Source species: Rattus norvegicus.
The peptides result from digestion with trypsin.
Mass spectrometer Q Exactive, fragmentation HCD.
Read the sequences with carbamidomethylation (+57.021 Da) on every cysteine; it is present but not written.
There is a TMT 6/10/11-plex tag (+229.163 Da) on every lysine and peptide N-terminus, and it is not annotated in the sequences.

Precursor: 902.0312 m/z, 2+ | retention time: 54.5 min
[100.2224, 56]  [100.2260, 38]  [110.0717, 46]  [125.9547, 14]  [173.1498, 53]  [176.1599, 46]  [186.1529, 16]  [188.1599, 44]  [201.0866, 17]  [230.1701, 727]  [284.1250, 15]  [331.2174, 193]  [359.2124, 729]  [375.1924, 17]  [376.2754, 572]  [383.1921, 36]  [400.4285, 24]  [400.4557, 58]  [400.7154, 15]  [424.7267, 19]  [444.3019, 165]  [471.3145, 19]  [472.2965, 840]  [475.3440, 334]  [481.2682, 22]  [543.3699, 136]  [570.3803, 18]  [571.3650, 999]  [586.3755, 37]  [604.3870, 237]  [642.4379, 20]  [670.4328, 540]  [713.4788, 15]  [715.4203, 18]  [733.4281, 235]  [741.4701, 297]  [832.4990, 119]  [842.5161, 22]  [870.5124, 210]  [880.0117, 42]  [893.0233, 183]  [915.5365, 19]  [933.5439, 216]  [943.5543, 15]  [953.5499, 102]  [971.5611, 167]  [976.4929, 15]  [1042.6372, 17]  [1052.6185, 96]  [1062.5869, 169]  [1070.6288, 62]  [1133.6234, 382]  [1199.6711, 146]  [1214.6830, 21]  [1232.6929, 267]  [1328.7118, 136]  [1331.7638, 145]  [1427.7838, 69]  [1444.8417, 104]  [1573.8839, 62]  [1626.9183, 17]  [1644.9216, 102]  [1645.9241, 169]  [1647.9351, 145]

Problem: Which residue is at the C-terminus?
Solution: Lysine [K].

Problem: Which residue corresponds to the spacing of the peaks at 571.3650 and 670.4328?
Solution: The gap equals 99.0678 and corresponds to valine (V), which has a residue mass of 99.0684.

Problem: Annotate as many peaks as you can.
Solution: 376.2754 [y1 +K], 475.3440 [y2 +V], 604.3870 [y3 +E], 733.4281 [y4 +E], 832.4990 [y5 +V], 933.5439 [y6 +T], 1062.5869 [y7 +E], 1133.6234 [y8 +A], 1232.6929 [y9 +V], 1331.7638 [y10 +V], 1444.8417 [y11 +L], 359.2124 [b1 +E], 472.2965 [b2 +L], 571.3650 [b3 +V], 670.4328 [b4 +V], 741.4701 [b5 +A], 870.5124 [b6 +E], 971.5611 [b7 +T], 1070.6288 [b8 +V], 1199.6711 [b9 +E], 1328.7118 [b10 +E], 1427.7838 [b11 +V], 586.3755 [y3-18], 715.4203 [y4-18], 915.5365 [y6-18], 1214.6830 [y9-18], 953.5499 [b7-18], 1052.6185 [b8-18], 331.2174 [a1], 444.3019 [a2], 543.3699 [a3], 642.4379 [a4], 713.4788 [a5], 842.5161 [a6], 1042.6372 [a8], 893.0233 [prec-18^2], 201.0866 [int. AE], 230.1701 [whole tag]

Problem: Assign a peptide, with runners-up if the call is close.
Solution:
1. ELVVAETVEEVK: 99%